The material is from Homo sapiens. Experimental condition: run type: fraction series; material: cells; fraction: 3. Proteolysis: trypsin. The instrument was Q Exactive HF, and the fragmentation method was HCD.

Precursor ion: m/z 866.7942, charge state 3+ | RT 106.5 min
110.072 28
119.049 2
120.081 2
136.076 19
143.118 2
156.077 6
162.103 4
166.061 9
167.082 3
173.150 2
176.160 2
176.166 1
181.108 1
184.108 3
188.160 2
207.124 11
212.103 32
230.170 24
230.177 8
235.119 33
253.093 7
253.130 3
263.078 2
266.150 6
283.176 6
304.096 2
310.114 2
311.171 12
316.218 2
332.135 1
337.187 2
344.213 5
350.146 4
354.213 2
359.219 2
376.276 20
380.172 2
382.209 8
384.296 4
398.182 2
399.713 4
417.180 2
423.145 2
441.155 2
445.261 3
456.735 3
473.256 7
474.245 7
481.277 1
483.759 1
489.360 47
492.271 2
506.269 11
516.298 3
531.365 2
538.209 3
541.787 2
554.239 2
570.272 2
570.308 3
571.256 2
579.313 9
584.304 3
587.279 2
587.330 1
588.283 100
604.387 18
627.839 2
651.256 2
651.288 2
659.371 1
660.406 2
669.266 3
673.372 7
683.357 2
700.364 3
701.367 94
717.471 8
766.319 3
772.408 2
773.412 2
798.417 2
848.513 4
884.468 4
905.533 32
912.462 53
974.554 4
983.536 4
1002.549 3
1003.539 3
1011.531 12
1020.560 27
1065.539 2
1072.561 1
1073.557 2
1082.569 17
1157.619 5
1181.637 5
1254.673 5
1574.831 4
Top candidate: (tmt)-NEDIPNVAVYPHN(deam)GMIDLK(tmt)
Match probability: 0.99
Other possibilities: -
Mods: a TMT 6/10/11-plex tag on the N-terminus, deamidation on N13 and a TMT 6/10/11-plex tag on K19; Formula: C110[13C]8H186N26[15N]2O35S; Organism: Homo sapiens; Measured neutral mass: 2597.361 Da; Order taken from the database: none
Peak labels:
376.276,y1+
489.360,y2+
604.387,y3+
717.471,y4+
848.513,y5+
905.533,y6+
1020.560,y7+
1157.619,y8+
579.313,y8++
1254.673,y9+
627.839,y9++
344.213,b1+
473.256,b2+
588.283,b3+
701.367,b4+
798.417,b5+
912.462,b6+
1011.531,b7+
1082.569,b8+
1181.637,b9+
1002.549,y7-H2O+
1003.539,y7-NH3+
570.308,y8-H2O++
700.364,y10-H2O++
570.272,b3-H2O+
571.256,b3-NH3+
683.357,b4-H2O+
1065.539,b8-NH3+
316.218,a1+
445.261,a2+
673.372,a4+
884.468,a6+
983.536,a7+
184.108,int PN-CO
207.124,int PH-CO
212.103,int PN
235.119,int PH
253.093,int HN(deam)
304.096,int N(deam)GM
310.114,int HN(deam)G
311.171,int PNV
350.146,int PHN(deam)
382.209,int PNVA
398.182,int YPH
417.180,int N(deam)GMI
441.155,int HN(deam)GM
481.277,int PNVAV
538.209,int PHN(deam)GM
651.288,int PHN(deam)GMI
110.072,Imm-H
136.076,Imm-Y
230.170,tag ion